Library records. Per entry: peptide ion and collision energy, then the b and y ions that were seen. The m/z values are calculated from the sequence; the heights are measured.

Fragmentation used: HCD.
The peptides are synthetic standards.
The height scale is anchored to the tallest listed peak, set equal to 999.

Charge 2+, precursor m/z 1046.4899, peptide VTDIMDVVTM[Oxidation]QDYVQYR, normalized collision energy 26
175.119 120 y1
201.123 60 b2
316.150 260 b3
338.182 200 y2
429.234 230 b4
466.241 390 y3
560.275 90 b5
565.309 210 y4
675.302 290 b6
728.373 190 y5
774.370 390 b7
832.376 20 y13^2
843.400 140 y6
873.439 190 b8
946.432 10 y15^2
971.458 300 y7
974.486 50 b9
1118.494 280 y8
1121.522 20 b10
1219.541 999 y9
1318.610 819 y10
1417.678 190 y11
1532.705 360 y12
1626.739 20 b14
1663.745 290 y13

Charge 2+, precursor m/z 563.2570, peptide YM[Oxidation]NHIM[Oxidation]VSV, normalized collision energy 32
118.086 280 y1
205.118 859 y2
281.608 20 b4^2
304.187 40 y3
311.106 80 b2
338.150 260 b5^2
411.667 999 b6^2
425.149 30 b3
461.202 90 b7^2
481.725 30 y8^2
504.717 150 b8^2
562.208 430 b4
675.292 440 b5
701.365 20 y6
815.408 30 y7
822.327 819 b6
921.396 220 b7
962.443 30 y8
1008.428 60 b8

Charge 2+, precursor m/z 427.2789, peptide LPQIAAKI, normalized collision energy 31
132.102 170 y1
211.144 110 b2
260.197 190 y2
331.234 110 y3
339.203 350 b3
361.732 40 b7^2
370.737 999 y7^2
402.271 240 y4
452.287 40 b4
515.355 290 y5
523.324 40 b5
594.361 30 b6
643.414 220 y6
722.456 10 b7
740.466 290 y7

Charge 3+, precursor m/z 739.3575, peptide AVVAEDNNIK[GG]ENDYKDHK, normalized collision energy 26
147.113 20 y1
171.113 470 b2
200.103 20 y3^2
270.181 220 b3
284.172 150 y2
341.218 60 b4
399.199 10 y3
460.217 10 y7^2
470.261 20 b5
524.738 20 y8^2
645.807 40 y9^2
690.357 40 y5
702.349 30 y10^2
759.371 30 y11^2
805.384 20 y6
816.392 110 y12^2
873.906 240 y13^2
919.427 40 y7
938.427 490 y14^2
966.950 50 b16^2
973.946 999 y15^2
1023.480 829 y16^2
1048.469 30 y8
1290.607 40 y9
1403.691 10 y10

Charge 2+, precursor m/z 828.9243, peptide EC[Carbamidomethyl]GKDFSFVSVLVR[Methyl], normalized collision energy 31
189.135 340 y1
290.081 130 b2
401.287 110 y3
587.388 430 y5
590.224 150 b5
655.877 140 y11^2
684.388 330 y12^2
686.456 290 y6
737.292 120 b6
764.403 270 y13^2
833.524 420 y7
920.556 819 y8
1067.625 779 y9
1182.652 999 y10
1367.768 210 y12

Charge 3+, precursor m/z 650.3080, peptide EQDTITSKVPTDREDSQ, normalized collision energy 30
147.076 190 y1
234.108 50 y2
258.108 90 b2
373.135 10 b3
474.207 330 y8^2
523.741 20 y9^2
587.267 40 b5
587.789 30 y10^2
631.305 130 y11^2
634.279 90 y5
681.828 240 y12^2
738.370 220 y13^2
749.306 60 y6
788.894 90 y14^2
850.354 90 y7
858.408 20 b15^2
901.924 50 b16^2
903.442 40 b8
947.406 999 y8
1002.510 30 b9
1046.475 120 y9
1174.570 20 y10
1261.602 50 y11
1362.650 20 y12

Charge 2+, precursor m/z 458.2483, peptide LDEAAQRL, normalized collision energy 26
132.102 70 y1
229.118 569 b2
244.153 30 y4^2
288.203 100 y2
344.193 10 y6^2
358.161 170 b3
392.701 50 b7^2
401.706 10 y7^2
416.262 200 y3
429.198 60 b4
487.299 569 y4
558.336 599 y5
687.378 999 y6
784.395 130 b7
802.405 799 y7

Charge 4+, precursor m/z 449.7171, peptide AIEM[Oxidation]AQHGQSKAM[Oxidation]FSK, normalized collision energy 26
147.113 45 y1
185.128 180 b2
234.145 22 y2
243.132 34 y6^3
379.522 11 y10^3
381.213 11 y3
407.710 11 y7^2
445.887 67 y12^3
494.899 191 y13^3
500.250 146 y9^2
528.249 22 y4
532.244 999 b5
537.913 460 y14^3
568.779 213 y10^2
575.608 123 y15^3
599.286 90 y5
632.809 45 y11^2
668.327 292 y12^2
727.381 22 y6
741.845 67 y13^2
797.361 11 b7
806.366 22 y14^2
814.413 45 y7

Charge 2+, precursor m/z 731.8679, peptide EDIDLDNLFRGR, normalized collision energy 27
175.119 30 y1
232.140 50 y2
245.077 50 b2
358.161 20 b3
381.722 569 y6^2
439.236 30 y7^2
473.188 40 b4
495.778 709 y8^2
535.310 20 y4
553.291 40 y9^2
586.272 20 b5
609.833 999 y10^2
648.394 10 y5
667.347 140 y11^2
701.299 60 b6
762.437 130 y6
877.464 10 y7
1231.595 20 b10
1288.617 20 b11

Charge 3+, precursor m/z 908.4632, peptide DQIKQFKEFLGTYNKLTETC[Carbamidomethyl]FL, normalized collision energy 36
132.102 90 y1
244.093 999 b2
279.170 350 y2
357.177 170 b3
439.201 60 y3
485.272 30 b4
509.272 70 b8^2
540.249 10 y4
582.806 50 b9^2
613.330 100 b5
639.348 30 b10^2
718.383 20 b12^2
760.399 110 b6
799.914 10 b13^2
856.936 40 b14^2
888.494 20 b7
920.983 10 b15^2
977.525 20 b16^2
1011.518 20 y8
1017.536 20 b8
1028.049 20 b17^2
1092.570 10 b18^2
1125.561 10 y9
1164.605 20 b9
1277.689 20 b10

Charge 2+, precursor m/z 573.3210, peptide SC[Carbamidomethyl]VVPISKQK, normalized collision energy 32
147.113 70 y1
248.070 559 b2
275.171 30 y2
347.138 659 b3
350.721 60 y6^2
400.255 20 y7^2
403.266 30 y3
446.207 80 b4
490.298 100 y4
529.805 30 y9^2
603.382 30 y5
700.435 999 y6
799.504 280 y7
898.572 180 y8
999.529 20 b9